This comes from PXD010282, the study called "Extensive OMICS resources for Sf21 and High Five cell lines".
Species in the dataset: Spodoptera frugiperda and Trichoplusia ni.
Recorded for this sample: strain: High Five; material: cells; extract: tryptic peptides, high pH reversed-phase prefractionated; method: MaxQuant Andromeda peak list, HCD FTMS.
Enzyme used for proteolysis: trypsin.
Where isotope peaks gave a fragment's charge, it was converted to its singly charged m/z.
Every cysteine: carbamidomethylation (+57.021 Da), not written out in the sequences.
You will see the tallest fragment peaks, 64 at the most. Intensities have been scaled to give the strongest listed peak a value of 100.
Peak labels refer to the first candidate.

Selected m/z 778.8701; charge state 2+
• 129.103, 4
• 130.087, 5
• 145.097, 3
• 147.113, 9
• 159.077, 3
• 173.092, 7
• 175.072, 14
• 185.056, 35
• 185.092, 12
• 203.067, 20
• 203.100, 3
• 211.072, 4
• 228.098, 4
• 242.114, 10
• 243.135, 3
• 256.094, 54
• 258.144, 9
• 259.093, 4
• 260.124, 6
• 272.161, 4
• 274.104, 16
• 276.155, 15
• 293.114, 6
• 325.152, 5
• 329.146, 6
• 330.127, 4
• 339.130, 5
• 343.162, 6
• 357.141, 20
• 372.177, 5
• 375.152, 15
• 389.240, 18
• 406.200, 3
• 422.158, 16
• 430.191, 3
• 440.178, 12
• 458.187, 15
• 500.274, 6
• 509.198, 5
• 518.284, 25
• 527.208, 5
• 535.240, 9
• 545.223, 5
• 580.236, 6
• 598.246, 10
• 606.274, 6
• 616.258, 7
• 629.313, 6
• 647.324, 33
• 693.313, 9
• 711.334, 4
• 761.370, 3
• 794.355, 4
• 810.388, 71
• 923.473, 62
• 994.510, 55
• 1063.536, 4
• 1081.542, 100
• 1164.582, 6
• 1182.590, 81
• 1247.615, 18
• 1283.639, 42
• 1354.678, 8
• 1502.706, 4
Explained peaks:
  147.113 y1
  276.155 y2
  389.240 y3
  518.284 y4
  647.324 y5
  810.388 y6
  923.473 y7
  994.510 y8
  1081.542 y9
  1182.590 y10
  1283.639 y11
  1354.678 y12
  203.067 b2
  274.104 b3
  375.152 b4
  129.103 y1-18
  130.087 y1-17
  258.144 y2-18
  500.274 y4-18
  629.313 y5-18
  1063.536 y9-18
  1164.582 y10-18
  185.056 b2-18
  256.094 b3-18
  357.141 b4-18
  458.187 b5-18
  545.223 b6-18
  616.258 b7-18
  175.072 a2
  145.097 int(AT-28)
  159.077 int(SA)
  173.092 int(AT)
  242.114 int(SAT-18)
  243.135 int(EL)
  259.093 int(EE)
  260.124 int(SAT)
  272.161 int(SAL)
  293.114 int(YE)
  372.177 int(EEL)
  406.200 int(LYE)
  422.158 int(YEE)
  535.240 int(LYEE)
Ranking: {"DSATTSALYEELEK": "99%"}
Formula: C66H105N15O28
Calculated monoisotopic mass: 1555.7253 Da
Precursor mass error: +0.2 ppm
Explained intensity: 86%
From protein: MICOS complex subunit MIC13 (LOC113500763, A0A7E5WB89)
Residues: 26-39
Species: Trichoplusia ni
Observed mass: 1555.726 Da